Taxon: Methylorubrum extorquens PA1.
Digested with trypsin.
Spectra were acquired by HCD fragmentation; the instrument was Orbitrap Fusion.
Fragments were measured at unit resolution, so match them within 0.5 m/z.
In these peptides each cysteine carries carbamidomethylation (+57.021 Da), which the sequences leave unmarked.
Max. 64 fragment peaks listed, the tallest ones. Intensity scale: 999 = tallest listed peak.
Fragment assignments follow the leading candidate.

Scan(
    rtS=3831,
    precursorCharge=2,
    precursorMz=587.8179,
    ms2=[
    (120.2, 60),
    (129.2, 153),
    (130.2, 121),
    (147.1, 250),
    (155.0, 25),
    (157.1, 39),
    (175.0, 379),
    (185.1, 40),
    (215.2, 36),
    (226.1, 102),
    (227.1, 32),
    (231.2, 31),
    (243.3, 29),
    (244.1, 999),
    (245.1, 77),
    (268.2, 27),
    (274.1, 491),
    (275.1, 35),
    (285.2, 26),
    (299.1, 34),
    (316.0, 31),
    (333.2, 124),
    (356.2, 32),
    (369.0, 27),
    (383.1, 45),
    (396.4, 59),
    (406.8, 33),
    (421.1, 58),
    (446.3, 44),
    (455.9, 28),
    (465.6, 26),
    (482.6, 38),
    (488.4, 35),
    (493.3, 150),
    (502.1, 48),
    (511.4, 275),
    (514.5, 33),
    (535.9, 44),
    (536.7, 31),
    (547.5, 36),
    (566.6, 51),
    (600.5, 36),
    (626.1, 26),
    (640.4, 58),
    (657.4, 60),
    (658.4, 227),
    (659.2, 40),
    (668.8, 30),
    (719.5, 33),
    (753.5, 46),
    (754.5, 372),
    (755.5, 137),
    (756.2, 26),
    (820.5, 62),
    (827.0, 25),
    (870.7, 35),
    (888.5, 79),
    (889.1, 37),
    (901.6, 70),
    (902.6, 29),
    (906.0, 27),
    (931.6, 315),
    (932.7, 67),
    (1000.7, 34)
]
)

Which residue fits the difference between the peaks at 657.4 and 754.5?
Delta = 97.1; match: proline (P) (residue mass 97.1).

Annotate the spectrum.
244.1,y2 +PK
657.4,y6
754.5,y7 +P
175.0,b1 +[Carbamyl]-M
274.1,b2 +V
421.1,b3 +F
931.6,b8
129.2,y1-H2O
226.1,y2-H2O
640.4,y6-NH3
147.1,y1 or a1
120.2,F immonium
755.5,y7 isotope
932.7,b8 isotope

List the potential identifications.
[Carbamyl]-MVFPGIKDPK - fairly confident, 85%